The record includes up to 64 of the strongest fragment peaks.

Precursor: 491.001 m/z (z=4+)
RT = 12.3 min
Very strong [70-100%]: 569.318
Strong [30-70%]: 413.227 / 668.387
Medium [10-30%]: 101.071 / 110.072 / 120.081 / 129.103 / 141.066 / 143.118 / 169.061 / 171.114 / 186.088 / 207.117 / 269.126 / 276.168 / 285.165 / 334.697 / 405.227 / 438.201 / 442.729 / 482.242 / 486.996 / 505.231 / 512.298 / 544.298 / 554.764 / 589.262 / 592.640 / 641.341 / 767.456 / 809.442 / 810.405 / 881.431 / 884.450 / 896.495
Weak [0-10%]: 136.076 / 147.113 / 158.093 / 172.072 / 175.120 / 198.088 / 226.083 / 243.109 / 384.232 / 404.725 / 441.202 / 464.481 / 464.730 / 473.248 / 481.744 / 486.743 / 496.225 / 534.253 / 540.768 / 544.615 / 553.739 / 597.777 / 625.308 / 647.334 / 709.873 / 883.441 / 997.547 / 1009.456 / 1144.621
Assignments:
* 175.120 = y(1) +R
* 276.168 = y(2) +T
* 413.227 = y(3) +H
* 207.117 = y(3)++
* 512.298 = y(4) +V
* 569.318 = y(5) +G
* 285.165 = y(5)++
* 668.387 = y(6) +V
* 334.697 = y(6)++
* 767.456 = y(7) +V
* 384.232 = y(7)++
* 896.495 = y(8) +E
* 997.547 = y(9) +T
* 1144.621 = y(10) +F
* 641.341 = y(11)++ +H
* 709.873 = y(12)++ +H
* 592.640 = y(16)+++
* 186.088 = b(2) +AN
* 243.109 = b(3) +G
* 597.777 = b(11)++
* 169.061 = b(2)-NH3
* 226.083 = b(3)-NH3
* 589.262 = b(11)-NH3++
* 158.093 = a(2)
* 486.743 = precursor-NH3++++
* 172.072 = int(NG)
* 101.071 = imm. Q
* 110.072 = imm. H
* 120.081 = imm. F
* 486.996 = precursor-NH3++++ 13C
Leading candidate: ANGAQTHHFTEVVGVHTR, probability 0.99
Elemental formula: C84H129N29O26; Monoisotopic mass: 1959.9664 Da; Share of listed intensity explained: 55%; Protein: Anaerobic glycerol-3-phosphate dehydrogenase, subunit A, truncation (DVU_2673, Q728D0); Location: 156-173

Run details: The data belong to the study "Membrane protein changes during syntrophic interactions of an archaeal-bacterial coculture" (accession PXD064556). Organisms in this study: Nitratidesulfovibrio vulgaris str. Hildenborough and Methanococcus maripaludis S2. Sample conditions: material: whole cells; medium: CCMA medium, anaerobic, 37 °C; time: stationary phase. For digestion, trypsin was used. Tandem mass spectra were obtained on Orbitrap Exploris 480 by means of HCD fragmentation.